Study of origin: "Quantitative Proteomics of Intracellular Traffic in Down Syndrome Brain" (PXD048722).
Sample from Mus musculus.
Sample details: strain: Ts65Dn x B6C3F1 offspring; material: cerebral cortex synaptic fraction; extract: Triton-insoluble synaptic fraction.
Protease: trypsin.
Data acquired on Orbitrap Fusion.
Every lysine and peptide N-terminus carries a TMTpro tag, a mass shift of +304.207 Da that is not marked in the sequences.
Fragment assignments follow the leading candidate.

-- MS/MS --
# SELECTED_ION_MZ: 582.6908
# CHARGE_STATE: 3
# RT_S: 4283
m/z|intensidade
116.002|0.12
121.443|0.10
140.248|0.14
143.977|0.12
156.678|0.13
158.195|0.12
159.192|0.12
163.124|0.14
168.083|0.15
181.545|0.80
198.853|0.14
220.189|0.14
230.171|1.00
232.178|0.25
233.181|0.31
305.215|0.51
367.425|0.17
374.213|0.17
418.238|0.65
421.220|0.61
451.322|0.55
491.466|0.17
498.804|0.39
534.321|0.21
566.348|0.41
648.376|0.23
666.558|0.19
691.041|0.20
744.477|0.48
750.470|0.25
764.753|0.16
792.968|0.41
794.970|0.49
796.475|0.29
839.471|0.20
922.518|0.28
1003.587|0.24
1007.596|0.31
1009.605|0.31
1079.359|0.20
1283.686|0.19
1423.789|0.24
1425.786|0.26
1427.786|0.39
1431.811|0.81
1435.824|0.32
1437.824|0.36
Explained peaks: 451.322 (y1); 566.348 (y2); 750.470 (y4); 922.518 (y6); 498.804 (b4²⁺); 534.321 (b5²⁺); 648.376 (b7²⁺); 305.215 (cleaved tag)
Potential peptides:
#1 SKGDALDK (98%)
PTMs: only the fixed ones
Chemical formula: C58[13C]21H135N13[15N]6O23
Theoretical neutral mass: 1745.0505 Da
Error: +0.0 ppm
Precursor neutral mass: 1745.051 Da